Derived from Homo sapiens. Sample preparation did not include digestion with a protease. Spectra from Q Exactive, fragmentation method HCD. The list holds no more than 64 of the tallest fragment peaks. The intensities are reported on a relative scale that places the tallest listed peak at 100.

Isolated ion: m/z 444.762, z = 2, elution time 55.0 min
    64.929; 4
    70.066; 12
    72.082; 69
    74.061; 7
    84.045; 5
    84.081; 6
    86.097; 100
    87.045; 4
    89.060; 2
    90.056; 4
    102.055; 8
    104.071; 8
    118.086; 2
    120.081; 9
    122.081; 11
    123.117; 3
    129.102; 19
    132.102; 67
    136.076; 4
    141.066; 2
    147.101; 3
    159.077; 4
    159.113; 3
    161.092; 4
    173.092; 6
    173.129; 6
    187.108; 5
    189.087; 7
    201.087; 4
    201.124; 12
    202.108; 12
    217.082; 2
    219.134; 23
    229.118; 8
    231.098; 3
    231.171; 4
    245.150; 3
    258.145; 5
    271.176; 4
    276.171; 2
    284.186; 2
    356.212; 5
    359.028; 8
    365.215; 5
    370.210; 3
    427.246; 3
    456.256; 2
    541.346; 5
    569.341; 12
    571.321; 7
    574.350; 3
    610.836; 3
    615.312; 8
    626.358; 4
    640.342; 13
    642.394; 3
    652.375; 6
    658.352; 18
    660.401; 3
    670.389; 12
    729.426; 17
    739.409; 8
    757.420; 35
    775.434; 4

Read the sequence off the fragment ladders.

The precursor ion at m/z 444.762 carries charge 2+, so its neutral mass is 887.509 Da.

Reading the y ions from the C-terminus, with water plus a proton (19.018) as the start:
y1 132.102: +113.084 = L/I
y2 219.134: +87.032 = S
y 660.401: +441.267 = a stretch of undetermined residues
y 775.434: +115.033 = D
Difference between MH+ and the last y ion: 113.08 = L/I

Reading from the N-terminal end, the b series starts at a proton (1.007):
b2 229.118: +228.111 = perhaps D + L/I, or E + V, or M + P (order unknown)
b4 456.256: +227.138 = perhaps A + R, or L/I + N, or Q + V (order unknown)
b5 569.341: +113.085 = L/I
b6 670.389: +101.048 = T
b7 757.420: +87.031 = S
Going from the last b ion to the whole peptide (MH+ minus water): 113.09 = L/I

Putting the steps together: LD[227.138]LTSL. This is not a full sequence. Mass does not tell L from I, so L stands for either.

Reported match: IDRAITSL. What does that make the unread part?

The gap of 227.138 is RA, calculated 227.138.
Its calculated mass is 887.508 Da, and the precursor gives 887.509.

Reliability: 95%
Other candidates: LDRALTSL, 5%
Peak assignments, assuming the first: 86.10 (immonium L/I), 132.10 (y1), 757.42 (b7), 219.13 (y2), 729.43 (a7), 201.12 (a2), 569.34 (b5), 670.39 (b6), 229.12 (b2), 739.41 (b7-H2O), 74.06 (immonium T), 189.09 (int. TS), 652.38 (b6-H2O), 541.35 (a5), 775.43 (y7), 161.09 (int. TS-CO), 642.39 (y6-H2O), 370.21 (b7-H2O^2), 660.40 (y6), 276.17 (b5-H2O^2), 456.26 (b4)